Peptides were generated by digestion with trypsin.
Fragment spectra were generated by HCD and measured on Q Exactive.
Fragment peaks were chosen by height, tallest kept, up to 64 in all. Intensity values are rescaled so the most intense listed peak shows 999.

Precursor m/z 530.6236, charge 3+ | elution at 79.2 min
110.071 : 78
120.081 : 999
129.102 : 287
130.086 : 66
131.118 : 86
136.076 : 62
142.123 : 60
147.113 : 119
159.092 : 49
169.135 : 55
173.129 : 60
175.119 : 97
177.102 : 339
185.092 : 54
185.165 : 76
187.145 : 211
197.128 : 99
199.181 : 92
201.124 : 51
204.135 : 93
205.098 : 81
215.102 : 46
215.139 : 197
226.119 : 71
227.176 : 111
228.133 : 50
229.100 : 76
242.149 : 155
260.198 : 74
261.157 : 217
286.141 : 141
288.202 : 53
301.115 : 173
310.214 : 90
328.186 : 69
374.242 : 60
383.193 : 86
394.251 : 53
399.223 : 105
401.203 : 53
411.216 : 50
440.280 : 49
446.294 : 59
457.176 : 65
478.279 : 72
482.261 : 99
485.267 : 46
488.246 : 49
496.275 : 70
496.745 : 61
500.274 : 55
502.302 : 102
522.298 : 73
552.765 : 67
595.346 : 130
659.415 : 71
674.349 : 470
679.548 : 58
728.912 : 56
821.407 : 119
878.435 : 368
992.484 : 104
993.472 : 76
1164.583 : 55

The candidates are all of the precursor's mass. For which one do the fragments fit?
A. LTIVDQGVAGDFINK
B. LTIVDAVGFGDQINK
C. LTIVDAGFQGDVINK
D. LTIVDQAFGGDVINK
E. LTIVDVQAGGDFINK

The peptide is LTIVDAVGFGDQINK (B). Matched b and y ions per candidate: 4 for A, 9 for B, 4 for C, 4 for D and 6 for E.

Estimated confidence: 99%
Ion assignments: 120.081 -> Imm-F; 129.102 -> y1-H2O; 130.086 -> y1-NH3; 147.113 -> y1; 177.102 -> int. GF-CO; 187.145 -> a2; 197.128 -> b2-H2O; 205.098 -> int. GF; 215.102 -> int. VD; 215.139 -> b2; 228.133 -> int. IN; 242.149 -> int. QI; 261.157 -> y2; 286.141 -> int. VDA; 301.115 -> int. GDQ; 310.214 -> b3-H2O; 328.186 -> int. IVD; 374.242 -> y3; 399.223 -> int. IVDA; 411.216 -> y7 2+; 485.267 -> y4-NH3; 502.302 -> y4; 595.346 -> b6-H2O; 674.349 -> y6; 821.407 -> y7; 878.435 -> y8